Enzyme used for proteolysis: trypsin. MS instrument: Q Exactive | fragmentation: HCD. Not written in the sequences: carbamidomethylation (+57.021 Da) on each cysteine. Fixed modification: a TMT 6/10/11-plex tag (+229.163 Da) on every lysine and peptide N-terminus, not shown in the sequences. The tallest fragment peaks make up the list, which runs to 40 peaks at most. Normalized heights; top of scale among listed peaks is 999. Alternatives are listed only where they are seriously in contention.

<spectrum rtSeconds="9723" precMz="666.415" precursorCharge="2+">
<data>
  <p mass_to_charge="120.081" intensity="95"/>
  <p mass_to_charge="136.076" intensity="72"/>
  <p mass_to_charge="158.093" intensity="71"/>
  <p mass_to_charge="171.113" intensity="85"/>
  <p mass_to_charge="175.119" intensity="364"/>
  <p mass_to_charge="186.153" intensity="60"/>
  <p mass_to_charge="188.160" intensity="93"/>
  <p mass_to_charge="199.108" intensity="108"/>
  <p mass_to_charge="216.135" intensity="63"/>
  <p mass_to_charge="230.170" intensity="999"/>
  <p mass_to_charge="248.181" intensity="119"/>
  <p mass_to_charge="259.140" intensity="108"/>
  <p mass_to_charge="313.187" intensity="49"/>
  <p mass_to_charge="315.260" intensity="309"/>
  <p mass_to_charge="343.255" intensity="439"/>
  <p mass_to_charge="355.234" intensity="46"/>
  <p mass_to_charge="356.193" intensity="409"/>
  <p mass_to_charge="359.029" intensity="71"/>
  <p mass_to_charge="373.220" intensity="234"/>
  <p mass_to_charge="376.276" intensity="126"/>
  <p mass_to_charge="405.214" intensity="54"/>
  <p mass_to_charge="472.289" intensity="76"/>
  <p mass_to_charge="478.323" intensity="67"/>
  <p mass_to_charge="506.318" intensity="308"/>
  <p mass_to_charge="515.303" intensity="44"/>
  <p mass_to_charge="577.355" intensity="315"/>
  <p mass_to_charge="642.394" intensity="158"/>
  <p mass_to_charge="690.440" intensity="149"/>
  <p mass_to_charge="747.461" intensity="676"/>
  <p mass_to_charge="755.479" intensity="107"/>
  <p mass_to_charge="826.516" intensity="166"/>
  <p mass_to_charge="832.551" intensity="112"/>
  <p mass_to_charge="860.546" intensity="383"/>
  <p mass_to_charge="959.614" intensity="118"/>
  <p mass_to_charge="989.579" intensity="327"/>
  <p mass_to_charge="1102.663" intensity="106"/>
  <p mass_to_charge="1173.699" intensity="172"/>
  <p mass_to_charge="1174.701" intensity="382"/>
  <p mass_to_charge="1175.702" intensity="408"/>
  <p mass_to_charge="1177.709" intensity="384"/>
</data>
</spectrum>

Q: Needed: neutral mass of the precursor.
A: In daltons, 1330.815, from (m/z − 1.00728) × 2.

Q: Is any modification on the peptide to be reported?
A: No modifications to list.

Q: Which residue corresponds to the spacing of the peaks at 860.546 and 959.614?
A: That is a gap of 99.068, so it matches valine (V) (residue mass 99.068).

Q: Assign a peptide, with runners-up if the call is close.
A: LYALGLVPTR, 0.99

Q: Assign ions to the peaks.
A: {"tag ion": 230.170, "b5": 747.461, "b1": 343.255, "y3-17": 356.193, "b6": 860.546, "y1": 175.119, "y9": 989.579, "b3": 577.355, "a1": 315.260, "b2": 506.318, "y3": 373.220, "y8": 826.516, "y6": 642.394, "b4": 690.440, "b7": 959.614, "a6": 832.551, "y2-17": 259.140, "internal PT": 199.108, "y7": 755.479, "internal LG": 171.113, "y4": 472.289, "Imm-Y": 136.076, "y1-17": 158.093, "a2": 478.323, "internal YALG": 405.214, "y6-17^2": 313.187, "internal ALGL": 355.234}

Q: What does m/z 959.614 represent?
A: Ion: b7. m/z: 959.614. Corresponds to the first 7 residues (LYALGLV), charge 1+.